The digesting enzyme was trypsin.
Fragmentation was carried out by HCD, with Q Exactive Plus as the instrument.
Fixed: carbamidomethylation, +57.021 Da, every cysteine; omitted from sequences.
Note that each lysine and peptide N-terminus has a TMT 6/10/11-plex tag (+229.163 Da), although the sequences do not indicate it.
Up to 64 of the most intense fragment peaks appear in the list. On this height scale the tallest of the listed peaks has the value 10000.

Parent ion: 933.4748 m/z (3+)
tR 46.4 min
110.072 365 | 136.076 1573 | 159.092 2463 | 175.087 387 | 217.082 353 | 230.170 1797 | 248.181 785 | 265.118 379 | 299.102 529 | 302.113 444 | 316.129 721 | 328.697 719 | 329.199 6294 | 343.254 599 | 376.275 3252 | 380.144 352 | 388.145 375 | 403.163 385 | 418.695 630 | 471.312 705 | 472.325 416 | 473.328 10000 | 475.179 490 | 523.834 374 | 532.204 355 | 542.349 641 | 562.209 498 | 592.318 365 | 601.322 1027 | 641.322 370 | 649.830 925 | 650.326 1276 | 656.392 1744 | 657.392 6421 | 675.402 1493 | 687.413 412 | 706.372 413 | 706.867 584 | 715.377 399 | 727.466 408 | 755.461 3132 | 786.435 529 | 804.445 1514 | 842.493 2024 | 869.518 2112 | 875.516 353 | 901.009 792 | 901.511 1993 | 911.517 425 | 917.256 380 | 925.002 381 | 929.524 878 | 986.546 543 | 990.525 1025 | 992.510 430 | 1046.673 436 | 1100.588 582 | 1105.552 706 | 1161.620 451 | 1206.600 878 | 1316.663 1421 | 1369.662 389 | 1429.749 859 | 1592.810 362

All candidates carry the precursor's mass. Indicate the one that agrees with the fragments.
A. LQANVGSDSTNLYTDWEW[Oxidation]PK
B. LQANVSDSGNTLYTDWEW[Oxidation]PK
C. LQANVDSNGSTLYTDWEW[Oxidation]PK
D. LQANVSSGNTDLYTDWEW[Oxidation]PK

D, LQANVSSGNTDLYTDWEW[Oxidation]PK.

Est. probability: 0.90
Ions assigned:
* 136.076 = immonium Y
* 159.092 = immonium W
* 217.082 = int(TD)
* 230.170 = tag ion
* 265.118 = int(YT)
* 302.113 = int(DW)
* 316.129 = int(WE)
* 343.254 = b1
* 376.275 = y1
* 380.144 = int(YTD)
* 388.145 = int(GNTD)
* 403.163 = int(TDW)
* 471.312 = b2
* 473.328 = y2
* 532.204 = int(TDWE)
* 542.349 = b3
* 656.392 = b4
* 657.392 = y3-H2O
* 675.402 = y3
* 727.466 = a5
* 755.461 = b5
* 786.435 = y4-H2O
* 804.445 = y4
* 842.493 = b6
* 911.517 = b7-H2O
* 929.524 = b7
* 986.546 = b8
* 990.525 = y5
* 1100.588 = b9
* 1105.552 = y6
* 1206.600 = y7
* 1316.663 = b11
* 1369.662 = y8
* 1429.749 = b12
* 1592.810 = b13